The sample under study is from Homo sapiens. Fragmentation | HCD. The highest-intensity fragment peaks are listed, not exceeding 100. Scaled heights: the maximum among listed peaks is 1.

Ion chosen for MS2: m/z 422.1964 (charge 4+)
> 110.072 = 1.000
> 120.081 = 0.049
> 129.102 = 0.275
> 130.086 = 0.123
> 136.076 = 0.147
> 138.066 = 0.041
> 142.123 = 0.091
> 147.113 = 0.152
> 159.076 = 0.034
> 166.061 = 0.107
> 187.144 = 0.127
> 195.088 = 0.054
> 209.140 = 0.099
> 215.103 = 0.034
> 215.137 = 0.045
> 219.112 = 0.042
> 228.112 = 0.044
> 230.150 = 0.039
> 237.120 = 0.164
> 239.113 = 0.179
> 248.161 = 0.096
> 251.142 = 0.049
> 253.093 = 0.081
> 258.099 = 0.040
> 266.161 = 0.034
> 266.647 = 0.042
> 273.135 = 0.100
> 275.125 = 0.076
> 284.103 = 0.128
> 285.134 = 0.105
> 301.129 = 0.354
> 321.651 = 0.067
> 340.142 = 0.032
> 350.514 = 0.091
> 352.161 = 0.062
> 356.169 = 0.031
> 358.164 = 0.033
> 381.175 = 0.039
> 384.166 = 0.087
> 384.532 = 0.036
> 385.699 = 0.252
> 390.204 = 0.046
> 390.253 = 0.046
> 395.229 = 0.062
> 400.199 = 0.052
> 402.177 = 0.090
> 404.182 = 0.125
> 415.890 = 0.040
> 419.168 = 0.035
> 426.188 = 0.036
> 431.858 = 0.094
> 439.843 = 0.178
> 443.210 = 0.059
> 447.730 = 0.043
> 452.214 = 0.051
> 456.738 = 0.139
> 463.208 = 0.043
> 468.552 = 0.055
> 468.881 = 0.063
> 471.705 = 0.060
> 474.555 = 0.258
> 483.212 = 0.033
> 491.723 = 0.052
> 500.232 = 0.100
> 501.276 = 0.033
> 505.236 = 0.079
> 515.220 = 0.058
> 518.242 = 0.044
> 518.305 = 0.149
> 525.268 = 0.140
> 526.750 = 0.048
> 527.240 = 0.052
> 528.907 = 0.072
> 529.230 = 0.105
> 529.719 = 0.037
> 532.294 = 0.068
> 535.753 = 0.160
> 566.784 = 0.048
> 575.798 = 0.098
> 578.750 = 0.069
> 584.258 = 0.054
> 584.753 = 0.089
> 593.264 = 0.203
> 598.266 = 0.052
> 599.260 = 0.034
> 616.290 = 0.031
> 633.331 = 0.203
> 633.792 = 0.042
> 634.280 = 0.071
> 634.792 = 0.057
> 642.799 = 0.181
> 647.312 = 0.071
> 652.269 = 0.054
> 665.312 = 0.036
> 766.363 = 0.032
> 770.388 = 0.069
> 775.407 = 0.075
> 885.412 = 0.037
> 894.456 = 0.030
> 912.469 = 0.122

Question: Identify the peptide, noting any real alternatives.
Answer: TYHVDANDHDQSRK - 99%

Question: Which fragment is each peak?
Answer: 110.07 (immonium H); 129.10 (y(1)-H2O); 130.09 (y(1)-NH3); 136.08 (immonium Y); 147.11 (y(1)); 215.10 (int VD); 237.12 (a(2)); 251.14 (y(4)-NH3++); 253.09 (int DH); 273.14 (int YH-CO); 301.13 (int YH); 352.16 (int HVD); 356.17 (y(12)++++); 384.17 (b(3)-H2O); 385.70 (y(6)++); 400.20 (int YHV); 402.18 (b(3)); 443.21 (y(7)++); 474.56 (y(12)+++); 491.72 (y(8)-NH3++); 500.23 (y(8)++); 501.28 (y(4)-NH3); 515.22 (int YHVD); 518.31 (y(4)); 526.75 (y(9)-H2O++); 527.24 (y(9)-NH3++); 528.91 (y(13)+++); 535.75 (y(9)++); 584.26 (y(10)-H2O++); 584.75 (y(10)-NH3++); 593.26 (y(10)++); 598.27 (b(5)-H2O); 633.33 (y(5)); 633.79 (y(11)-H2O++); 634.28 (y(11)-NH3++); 642.80 (y(11)++); 770.39 (y(6)); 885.41 (y(7))
Another precursor seems to contribute: LTHHKDHFTK (3+), giving 215.14 (b(2)); 248.16 (y(2)); 395.23 (y(3)); 647.31 (y(5)); 775.41 (y(6)); 912.47 (y(7))